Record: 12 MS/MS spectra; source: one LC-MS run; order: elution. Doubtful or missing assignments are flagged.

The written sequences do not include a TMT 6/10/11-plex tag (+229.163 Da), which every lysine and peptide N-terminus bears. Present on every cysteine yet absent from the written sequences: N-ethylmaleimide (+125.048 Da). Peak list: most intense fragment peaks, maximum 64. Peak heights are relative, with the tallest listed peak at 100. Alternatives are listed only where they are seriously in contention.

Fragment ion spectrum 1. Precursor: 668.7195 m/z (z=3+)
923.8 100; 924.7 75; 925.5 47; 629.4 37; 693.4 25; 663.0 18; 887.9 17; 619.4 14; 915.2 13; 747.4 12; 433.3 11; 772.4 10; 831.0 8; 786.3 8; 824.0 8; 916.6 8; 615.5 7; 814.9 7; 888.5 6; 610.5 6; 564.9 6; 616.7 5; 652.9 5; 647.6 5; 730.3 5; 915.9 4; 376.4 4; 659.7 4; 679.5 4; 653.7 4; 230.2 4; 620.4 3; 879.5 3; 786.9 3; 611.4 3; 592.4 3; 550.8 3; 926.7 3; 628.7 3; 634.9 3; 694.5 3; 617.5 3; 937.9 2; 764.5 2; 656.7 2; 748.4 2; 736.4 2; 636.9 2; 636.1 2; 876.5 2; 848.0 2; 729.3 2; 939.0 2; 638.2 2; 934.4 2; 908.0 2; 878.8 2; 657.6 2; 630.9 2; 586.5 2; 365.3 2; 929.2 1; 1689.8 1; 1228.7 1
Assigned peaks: no assignments
Putative peptide: none found

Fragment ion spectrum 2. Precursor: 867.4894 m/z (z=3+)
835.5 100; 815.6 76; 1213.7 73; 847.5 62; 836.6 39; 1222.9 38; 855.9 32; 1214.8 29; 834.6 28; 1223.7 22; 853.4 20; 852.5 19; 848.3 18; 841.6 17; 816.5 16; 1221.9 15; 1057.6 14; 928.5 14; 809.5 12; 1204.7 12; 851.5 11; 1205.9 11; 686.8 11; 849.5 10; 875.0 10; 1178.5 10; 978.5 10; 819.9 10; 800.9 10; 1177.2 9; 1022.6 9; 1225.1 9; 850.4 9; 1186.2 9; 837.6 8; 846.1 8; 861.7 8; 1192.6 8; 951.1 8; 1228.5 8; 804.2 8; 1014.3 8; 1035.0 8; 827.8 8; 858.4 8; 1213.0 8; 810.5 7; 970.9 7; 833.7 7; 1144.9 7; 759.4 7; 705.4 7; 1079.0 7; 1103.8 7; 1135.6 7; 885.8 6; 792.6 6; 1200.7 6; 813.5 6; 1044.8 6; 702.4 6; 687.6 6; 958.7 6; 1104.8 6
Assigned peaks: 815.6 -> y6, 978.5 -> y15++, 1057.6 -> y17++ +SA, 702.4 -> b6, 928.5 -> b8 +PE, 1022.6 -> b16++, 1213.7 -> b19++ +LIR, 861.7 -> prec-H2O+++, 816.5 -> y6 isotope
Putative peptide: SGLSAGPENGELSKEELIRR (very high, 98%)
Formula: C105[13C]8H192N30[15N]2O37
Calculated monoisotopic mass: 2599.4335 Da
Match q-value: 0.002
Residues whose order the peaks leave open: S1-L3, S4-A5, P7-E8, N9-K14, L17-R19

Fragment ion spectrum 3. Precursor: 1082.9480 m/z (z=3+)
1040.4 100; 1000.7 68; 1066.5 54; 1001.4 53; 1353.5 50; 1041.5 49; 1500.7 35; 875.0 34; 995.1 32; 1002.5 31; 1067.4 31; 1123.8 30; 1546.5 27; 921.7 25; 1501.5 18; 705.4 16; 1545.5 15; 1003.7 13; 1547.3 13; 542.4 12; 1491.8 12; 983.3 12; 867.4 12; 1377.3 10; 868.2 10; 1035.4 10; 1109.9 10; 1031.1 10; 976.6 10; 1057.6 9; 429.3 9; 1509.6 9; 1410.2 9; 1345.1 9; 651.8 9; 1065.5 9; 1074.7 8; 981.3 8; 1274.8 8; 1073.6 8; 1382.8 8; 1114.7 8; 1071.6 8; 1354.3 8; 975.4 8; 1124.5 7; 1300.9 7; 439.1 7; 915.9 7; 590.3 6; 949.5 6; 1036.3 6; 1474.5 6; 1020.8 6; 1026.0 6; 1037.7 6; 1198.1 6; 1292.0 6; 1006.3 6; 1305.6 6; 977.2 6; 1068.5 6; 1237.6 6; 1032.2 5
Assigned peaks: no assignments
Putative peptide: no confident match

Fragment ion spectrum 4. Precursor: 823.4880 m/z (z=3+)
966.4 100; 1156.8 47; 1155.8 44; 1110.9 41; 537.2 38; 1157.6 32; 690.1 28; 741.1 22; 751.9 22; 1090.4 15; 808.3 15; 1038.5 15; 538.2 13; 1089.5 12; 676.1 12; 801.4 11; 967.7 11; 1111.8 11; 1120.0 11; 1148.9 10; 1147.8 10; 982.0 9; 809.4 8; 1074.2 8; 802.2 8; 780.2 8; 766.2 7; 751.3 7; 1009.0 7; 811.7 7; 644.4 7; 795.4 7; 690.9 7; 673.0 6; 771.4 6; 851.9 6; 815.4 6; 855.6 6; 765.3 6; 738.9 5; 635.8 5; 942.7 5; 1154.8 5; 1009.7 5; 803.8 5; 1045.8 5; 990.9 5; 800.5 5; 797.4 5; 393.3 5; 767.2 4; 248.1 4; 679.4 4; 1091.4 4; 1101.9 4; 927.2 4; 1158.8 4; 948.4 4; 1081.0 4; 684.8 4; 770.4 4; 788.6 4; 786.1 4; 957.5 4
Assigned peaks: no assignments
Putative peptide: unidentified

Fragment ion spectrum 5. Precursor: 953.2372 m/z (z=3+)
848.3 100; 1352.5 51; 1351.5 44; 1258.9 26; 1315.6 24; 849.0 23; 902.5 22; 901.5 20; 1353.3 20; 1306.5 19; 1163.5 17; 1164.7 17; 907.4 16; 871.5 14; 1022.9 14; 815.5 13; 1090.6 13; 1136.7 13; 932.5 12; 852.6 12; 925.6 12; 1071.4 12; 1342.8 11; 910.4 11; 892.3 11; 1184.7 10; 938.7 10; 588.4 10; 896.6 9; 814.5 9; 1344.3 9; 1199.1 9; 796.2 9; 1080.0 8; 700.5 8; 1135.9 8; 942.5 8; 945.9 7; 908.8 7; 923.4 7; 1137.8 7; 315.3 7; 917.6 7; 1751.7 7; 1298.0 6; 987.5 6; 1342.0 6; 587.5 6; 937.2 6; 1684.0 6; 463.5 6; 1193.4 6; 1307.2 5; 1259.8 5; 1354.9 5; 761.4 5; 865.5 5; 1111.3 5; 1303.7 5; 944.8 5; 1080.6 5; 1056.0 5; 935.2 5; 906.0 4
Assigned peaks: no assignments
Putative peptide: not identified

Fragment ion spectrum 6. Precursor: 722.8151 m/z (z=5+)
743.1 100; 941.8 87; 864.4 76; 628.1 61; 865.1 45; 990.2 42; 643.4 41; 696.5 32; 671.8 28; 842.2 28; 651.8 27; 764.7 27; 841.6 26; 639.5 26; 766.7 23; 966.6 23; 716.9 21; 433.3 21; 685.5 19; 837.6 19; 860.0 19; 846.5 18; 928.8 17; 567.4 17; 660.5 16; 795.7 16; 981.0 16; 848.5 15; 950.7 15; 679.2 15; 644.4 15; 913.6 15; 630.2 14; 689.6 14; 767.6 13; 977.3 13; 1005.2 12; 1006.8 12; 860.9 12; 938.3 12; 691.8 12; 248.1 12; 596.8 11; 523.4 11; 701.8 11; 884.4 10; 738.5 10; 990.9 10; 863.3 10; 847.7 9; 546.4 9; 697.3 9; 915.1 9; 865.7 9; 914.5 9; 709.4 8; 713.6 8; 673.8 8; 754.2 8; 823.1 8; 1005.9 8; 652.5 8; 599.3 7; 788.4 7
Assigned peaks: no assignments
Putative peptide: unassigned

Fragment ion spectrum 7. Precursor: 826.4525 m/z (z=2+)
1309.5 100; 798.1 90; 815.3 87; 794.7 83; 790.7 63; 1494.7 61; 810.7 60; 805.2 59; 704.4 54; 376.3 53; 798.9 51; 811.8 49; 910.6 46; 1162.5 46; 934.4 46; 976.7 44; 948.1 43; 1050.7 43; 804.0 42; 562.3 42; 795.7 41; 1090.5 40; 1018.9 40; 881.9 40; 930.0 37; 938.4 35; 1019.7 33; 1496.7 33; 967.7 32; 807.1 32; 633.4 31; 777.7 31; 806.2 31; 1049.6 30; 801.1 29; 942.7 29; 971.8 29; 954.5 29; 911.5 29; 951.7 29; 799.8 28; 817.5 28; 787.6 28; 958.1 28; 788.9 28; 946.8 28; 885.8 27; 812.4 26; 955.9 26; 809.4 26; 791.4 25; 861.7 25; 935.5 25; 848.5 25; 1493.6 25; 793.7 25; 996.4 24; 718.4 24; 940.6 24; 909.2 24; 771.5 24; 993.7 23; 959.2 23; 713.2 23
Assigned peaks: no assignments
Putative peptide: unassigned

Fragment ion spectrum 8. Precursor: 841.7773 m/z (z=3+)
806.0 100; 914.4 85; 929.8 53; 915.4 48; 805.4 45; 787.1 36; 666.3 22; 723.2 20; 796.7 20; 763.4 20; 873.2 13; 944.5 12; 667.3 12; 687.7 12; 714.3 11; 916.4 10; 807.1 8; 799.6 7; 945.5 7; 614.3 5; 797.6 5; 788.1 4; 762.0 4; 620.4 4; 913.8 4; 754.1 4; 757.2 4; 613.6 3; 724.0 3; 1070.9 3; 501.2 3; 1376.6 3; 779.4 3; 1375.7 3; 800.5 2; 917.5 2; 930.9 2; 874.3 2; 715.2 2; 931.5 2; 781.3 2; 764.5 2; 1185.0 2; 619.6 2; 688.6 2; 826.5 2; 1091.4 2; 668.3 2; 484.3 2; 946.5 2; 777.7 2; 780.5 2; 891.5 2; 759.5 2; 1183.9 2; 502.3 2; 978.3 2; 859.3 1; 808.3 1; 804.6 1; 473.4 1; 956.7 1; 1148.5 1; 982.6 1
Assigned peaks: no assignments
Putative peptide: none found

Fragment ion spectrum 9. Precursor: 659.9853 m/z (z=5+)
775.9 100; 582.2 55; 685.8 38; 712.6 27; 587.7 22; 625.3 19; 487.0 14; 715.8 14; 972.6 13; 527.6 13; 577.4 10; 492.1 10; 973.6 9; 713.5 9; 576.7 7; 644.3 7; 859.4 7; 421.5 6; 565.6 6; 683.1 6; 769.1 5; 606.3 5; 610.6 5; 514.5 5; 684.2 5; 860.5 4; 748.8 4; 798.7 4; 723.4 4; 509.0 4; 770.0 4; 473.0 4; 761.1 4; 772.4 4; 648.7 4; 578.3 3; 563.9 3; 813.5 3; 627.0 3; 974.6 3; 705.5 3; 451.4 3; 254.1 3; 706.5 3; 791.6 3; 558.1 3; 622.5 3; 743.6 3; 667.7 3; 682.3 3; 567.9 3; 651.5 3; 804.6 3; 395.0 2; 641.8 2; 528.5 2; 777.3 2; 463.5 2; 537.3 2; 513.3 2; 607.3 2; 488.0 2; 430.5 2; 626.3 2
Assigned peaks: no assignments
Putative peptide: unidentified

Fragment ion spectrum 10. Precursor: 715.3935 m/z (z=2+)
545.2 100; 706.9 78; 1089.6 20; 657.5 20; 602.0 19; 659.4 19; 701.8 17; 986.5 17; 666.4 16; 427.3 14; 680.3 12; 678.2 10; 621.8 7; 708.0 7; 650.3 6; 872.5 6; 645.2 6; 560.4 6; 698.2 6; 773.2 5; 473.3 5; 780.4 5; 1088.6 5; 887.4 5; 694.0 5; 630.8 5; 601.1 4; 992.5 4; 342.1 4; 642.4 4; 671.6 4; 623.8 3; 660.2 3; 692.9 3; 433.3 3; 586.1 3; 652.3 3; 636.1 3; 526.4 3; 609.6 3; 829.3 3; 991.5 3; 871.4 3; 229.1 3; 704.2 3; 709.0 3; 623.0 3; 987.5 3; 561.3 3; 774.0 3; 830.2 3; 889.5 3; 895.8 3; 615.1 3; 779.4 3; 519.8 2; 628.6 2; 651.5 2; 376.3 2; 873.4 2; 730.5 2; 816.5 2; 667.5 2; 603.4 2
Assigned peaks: no assignments
Putative peptide: unidentified

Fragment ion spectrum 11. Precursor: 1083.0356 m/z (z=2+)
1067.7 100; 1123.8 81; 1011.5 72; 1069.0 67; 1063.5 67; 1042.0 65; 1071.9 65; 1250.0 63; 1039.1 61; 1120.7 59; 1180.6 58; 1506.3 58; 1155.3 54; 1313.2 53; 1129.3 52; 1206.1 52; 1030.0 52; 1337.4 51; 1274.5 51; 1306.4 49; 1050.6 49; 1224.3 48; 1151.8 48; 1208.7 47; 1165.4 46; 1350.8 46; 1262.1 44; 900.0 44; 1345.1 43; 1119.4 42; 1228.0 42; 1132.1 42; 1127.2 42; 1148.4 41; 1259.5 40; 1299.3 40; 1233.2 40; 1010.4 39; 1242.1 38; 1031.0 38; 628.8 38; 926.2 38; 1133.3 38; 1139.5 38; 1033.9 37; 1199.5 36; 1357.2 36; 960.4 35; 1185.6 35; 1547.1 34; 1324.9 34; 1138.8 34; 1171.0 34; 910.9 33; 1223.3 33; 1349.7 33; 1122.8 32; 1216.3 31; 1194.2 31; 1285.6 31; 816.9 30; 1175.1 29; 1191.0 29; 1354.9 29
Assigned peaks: no assignments
Putative peptide: no peptide assigned

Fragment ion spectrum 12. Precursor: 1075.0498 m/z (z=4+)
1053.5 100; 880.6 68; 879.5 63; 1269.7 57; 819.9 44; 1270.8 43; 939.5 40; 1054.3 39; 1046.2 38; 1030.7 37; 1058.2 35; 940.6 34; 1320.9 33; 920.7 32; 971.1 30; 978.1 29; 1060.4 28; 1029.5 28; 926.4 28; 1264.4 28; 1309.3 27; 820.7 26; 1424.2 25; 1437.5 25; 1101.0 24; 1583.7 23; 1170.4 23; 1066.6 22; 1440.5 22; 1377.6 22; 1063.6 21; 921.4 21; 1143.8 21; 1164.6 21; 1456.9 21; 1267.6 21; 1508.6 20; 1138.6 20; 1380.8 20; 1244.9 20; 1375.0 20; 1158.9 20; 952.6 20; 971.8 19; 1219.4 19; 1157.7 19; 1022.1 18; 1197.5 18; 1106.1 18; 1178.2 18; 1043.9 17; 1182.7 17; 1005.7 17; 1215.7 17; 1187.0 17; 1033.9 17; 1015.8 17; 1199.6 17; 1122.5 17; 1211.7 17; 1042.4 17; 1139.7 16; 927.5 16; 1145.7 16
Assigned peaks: no assignments
Putative peptide: unidentified

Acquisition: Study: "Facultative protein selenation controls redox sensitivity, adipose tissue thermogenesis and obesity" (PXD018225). Sample organism: Mus musculus. Protease used: trypsin. Precursors were fragmented using CID; instrument: LTQ Orbitrap Velos. Fragment masses are of low resolution, good to about 0.5 m/z.